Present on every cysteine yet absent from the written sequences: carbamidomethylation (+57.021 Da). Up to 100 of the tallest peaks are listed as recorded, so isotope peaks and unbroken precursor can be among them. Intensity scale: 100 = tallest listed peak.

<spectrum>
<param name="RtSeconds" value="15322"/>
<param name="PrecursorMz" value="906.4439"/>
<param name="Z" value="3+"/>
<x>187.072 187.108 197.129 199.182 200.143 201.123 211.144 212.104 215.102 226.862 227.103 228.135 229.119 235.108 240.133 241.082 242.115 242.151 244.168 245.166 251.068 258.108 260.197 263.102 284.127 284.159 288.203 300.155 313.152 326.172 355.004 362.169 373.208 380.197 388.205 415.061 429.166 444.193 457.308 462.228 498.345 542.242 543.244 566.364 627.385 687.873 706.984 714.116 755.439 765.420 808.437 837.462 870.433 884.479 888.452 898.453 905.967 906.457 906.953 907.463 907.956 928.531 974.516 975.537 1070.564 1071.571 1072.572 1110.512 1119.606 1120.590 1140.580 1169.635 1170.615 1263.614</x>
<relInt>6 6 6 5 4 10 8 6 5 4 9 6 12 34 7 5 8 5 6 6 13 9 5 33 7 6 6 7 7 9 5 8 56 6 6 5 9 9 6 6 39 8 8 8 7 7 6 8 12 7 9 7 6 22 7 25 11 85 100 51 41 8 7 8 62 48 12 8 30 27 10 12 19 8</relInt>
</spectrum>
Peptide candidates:
* DFVEAPSQMLENWVWEQEPLLR via the M+1 peak - 90%
Mods: none
Chemical formula: C124H182N30O37S
Monoisotopic mass: 2715.3003 Da
Observed mass: 2716.310 Da (M+1 peak)
Order taken from the database: D1-F2, E4-W13, P19-L20, L21-R22
Fragment assignments: 235.108 (a2) | 263.102 (b2) | 288.203 (y2) | 300.155 (internal VEA) | 313.152 (internal PSQ) | 362.169 (b3) | 444.193 (internal PSQM) | 498.345 (y4) | 627.385 (y5) | 755.439 (y6) | 884.479 (y7) | 1070.564 (y8) | 1071.571 (y8 M+1) | 1072.572 (y8 M+2) | 1169.635 (y9)

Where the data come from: This one is from Homo sapiens. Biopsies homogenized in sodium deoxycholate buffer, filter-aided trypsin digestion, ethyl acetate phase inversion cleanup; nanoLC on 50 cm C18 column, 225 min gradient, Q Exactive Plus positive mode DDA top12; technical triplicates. The sample: material: colon mucosa biopsy; clinical group: rheumatoid arthritis, gastrointestinal healthy; method: label-free LC-MS/MS, Q Exactive Plus, positive DDA. Protein digestion was performed with trypsin. Tandem mass spectra were obtained by HCD.